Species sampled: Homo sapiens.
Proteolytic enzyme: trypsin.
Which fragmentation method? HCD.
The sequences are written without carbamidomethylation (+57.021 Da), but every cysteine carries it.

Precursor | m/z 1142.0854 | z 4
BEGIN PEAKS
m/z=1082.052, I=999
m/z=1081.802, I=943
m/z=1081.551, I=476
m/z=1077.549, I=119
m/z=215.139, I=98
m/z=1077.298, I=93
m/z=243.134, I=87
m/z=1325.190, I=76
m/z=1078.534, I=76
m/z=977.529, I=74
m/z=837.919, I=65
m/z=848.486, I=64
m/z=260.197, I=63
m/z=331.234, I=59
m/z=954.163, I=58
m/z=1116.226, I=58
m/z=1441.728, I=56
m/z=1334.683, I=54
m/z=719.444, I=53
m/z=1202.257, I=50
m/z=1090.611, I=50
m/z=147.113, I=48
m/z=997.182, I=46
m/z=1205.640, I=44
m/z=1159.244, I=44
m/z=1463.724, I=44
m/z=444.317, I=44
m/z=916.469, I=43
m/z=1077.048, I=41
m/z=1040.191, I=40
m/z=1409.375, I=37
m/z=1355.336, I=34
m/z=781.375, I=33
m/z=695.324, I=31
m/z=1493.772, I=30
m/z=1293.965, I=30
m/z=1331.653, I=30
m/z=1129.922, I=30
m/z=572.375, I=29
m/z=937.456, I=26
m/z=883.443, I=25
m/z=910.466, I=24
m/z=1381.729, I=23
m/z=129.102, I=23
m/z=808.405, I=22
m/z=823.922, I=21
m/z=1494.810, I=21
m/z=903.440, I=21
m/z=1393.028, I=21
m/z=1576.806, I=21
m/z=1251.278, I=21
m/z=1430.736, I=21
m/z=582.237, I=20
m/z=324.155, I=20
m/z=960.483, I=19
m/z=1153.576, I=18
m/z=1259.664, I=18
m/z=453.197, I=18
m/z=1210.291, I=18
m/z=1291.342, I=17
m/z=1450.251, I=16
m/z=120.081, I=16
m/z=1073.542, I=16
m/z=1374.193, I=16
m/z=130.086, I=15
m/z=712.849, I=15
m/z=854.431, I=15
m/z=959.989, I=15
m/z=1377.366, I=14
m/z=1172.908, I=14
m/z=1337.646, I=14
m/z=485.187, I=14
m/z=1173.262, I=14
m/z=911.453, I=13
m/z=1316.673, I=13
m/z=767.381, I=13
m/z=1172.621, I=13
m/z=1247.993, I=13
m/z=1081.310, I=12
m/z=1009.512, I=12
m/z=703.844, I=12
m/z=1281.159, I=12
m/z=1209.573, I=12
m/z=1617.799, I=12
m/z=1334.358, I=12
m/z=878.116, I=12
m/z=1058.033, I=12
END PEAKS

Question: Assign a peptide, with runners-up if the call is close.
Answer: LEPPEEEIIEGNTKSHIMLVQRQMSVIEEDLEEFQLALK (confidence 99%)

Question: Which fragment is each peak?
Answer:
F immonium 120.081
y1-H2O+ 129.102
y1-NH3+ 130.086
y1+ 147.113
a2+ 215.139
b2+ 243.134
y2+ 260.197
int EPP 324.155
y3+ 331.234
y4+ 444.317
int EPPE 453.197
int PEEE 485.187
y5+ 572.375
int PPEEE 582.237
b6+ 695.324
y6+ 719.444
y7+ 848.486
b8+ 937.456
y8+ 977.529
b26+++ 997.182
y37++++ 1081.551
y37++++ isotope 1081.802
y37++++ 2nd isotope 1082.052
y9+ 1090.611
b30+++ 1159.244
y10+ 1205.640
y31+++ 1210.291
y32+++ 1247.993
y21++ 1259.664
y11-H2O+ 1316.673
y22++ 1325.190
y11+ 1334.683
y23++ 1381.729
y36+++ 1409.375
y37+++ 1441.728
y24++ 1450.251
y12+ 1463.724
y25++ 1493.772
y13+ 1576.806